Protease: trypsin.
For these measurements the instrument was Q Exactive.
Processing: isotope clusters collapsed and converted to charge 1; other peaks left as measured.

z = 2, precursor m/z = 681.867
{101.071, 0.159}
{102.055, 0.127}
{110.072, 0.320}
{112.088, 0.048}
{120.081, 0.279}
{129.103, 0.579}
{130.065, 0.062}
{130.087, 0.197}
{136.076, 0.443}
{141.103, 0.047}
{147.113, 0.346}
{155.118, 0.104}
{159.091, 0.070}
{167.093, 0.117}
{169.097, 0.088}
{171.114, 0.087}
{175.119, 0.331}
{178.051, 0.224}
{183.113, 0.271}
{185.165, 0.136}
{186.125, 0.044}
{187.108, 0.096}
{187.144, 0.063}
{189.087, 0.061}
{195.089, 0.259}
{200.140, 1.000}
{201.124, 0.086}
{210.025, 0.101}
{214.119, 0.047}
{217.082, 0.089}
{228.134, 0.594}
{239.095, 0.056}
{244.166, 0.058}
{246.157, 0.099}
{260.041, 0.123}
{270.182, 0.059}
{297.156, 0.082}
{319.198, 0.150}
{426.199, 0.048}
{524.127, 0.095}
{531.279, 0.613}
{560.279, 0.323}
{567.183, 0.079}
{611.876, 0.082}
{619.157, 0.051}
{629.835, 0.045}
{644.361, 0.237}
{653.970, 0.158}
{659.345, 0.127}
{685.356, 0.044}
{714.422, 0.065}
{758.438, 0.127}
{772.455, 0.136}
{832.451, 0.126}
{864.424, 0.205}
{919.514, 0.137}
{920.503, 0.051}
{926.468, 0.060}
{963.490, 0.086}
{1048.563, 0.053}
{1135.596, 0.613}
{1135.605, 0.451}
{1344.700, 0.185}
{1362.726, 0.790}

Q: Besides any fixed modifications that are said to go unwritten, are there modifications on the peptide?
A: No modification to report.

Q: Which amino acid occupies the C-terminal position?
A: K = lysine.

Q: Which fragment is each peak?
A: 147.11: y1 | 319.20: y3 | 531.28: y5 | 644.36: y6 | 772.46: y7 | 919.51: y8 | 1048.56: y9 | 1135.60: y10 | 228.13: b2 | 832.45: b7 | 129.10: y1-H2O | 130.09: y1-NH3 | 297.16: b3-H2O | 426.20: b4-H2O | 200.14: a2 | 1362.73: prec | 102.06: imm(E) | 120.08: imm(F)

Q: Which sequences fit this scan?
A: NLSEFKLPDATK (very strong, 99%)

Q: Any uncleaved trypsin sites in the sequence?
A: Yes: after K6 (1 in all).

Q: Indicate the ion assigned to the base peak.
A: The m/z 200.140 peak is a2, meaning the first 2 residues (NL), charge 1+, minus CO.